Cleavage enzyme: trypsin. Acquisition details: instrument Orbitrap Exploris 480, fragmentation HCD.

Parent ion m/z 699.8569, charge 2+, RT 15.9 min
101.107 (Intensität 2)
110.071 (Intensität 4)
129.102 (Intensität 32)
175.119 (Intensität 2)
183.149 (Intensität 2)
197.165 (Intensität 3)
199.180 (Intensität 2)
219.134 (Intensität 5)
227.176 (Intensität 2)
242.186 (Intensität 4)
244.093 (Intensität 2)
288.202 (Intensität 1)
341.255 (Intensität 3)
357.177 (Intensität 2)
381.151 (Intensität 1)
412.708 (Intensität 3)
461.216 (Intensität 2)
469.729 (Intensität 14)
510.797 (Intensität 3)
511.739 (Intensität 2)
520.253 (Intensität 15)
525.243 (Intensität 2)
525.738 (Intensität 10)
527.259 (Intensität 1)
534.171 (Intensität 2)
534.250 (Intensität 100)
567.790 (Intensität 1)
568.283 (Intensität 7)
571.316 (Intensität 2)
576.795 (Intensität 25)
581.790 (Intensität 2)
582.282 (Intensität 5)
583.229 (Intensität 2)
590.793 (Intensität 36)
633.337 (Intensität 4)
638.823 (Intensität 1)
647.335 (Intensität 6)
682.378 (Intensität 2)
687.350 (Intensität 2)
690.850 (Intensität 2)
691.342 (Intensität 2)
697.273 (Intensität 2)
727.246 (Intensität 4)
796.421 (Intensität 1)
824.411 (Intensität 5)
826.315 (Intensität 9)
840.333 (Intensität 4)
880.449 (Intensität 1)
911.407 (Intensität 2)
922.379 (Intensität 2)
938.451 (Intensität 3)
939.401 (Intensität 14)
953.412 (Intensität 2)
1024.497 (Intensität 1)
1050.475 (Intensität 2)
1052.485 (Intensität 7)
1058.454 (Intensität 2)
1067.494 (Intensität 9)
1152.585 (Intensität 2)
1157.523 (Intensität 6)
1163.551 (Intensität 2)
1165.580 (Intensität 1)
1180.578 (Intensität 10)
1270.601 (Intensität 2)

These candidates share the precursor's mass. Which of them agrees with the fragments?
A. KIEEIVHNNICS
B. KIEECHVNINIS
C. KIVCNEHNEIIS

KIVCNEHNEIIS, candidate C.

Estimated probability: 99%
Peaks accounted for:
101.107,a1
110.071,immonium H
199.180,internal II-CO
219.134,y2
227.176,internal II
242.186,b2
244.093,internal NE
341.255,b3
357.177,internal NEI
381.151,internal NEH
412.708,b7^2
461.216,b8-NH3^2
469.729,b8^2
525.243,b9-H2O^2
525.738,b9-NH3^2
534.250,b9^2
581.790,b10-H2O^2
582.282,b10-NH3^2
590.793,b10^2
638.823,b11-NH3^2
647.335,b11^2
687.350,b6
690.850,parent-H2O^2
691.342,parent-NH3^2
824.411,b7
938.451,b8
1050.475,b9-NH3
1058.454,y9
1067.494,b9
1152.585,a10
1157.523,y10
1163.551,b10-NH3
1180.578,b10
1270.601,y11